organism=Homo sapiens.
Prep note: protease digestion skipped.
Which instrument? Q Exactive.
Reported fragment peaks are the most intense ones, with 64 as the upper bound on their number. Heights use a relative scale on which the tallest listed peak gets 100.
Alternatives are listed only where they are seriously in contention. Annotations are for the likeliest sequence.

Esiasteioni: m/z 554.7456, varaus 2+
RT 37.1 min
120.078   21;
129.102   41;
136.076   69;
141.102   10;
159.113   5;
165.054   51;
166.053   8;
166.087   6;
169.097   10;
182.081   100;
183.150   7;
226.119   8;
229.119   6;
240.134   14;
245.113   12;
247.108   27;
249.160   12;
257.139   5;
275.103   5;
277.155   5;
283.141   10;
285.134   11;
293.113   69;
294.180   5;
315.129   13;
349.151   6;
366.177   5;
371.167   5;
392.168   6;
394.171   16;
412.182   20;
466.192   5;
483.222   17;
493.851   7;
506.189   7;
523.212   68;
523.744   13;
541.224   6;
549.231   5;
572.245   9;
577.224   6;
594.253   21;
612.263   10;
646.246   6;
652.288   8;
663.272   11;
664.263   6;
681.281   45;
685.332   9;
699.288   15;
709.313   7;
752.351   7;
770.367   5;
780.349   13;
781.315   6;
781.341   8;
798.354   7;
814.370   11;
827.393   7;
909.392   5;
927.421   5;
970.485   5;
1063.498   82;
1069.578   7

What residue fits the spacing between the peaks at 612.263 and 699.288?
Gap 87.025: serine (S), residue mass 87.032.

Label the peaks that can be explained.
y1 +Y (182.08) | b4 (412.18) | b5 +E (541.22) | b6 +A (612.26) | b7 +S (699.29) | b8 +V (798.35) | y2-H2O (293.11) | b4-H2O (394.17) | b5-H2O (523.21) | b6-H2O (594.25) | b7-H2O (681.28) | b8-H2O (780.35) | b8-NH3 (781.34) | b9-H2O (909.39) | a8 (770.37) | internal-PA-CO (141.10) | internal-PA (169.10) | internal-VE (229.12) | internal-PAN (283.14) | internal-ANE (315.13) | internal-PANEA (483.22) | imm(Y) (136.08)

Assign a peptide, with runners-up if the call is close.
1. EPANEASVEY [near certain, 99%]

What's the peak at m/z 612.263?
mz=612.263; ion=b6; description=the first 6 residues (EPANEA), charge 1+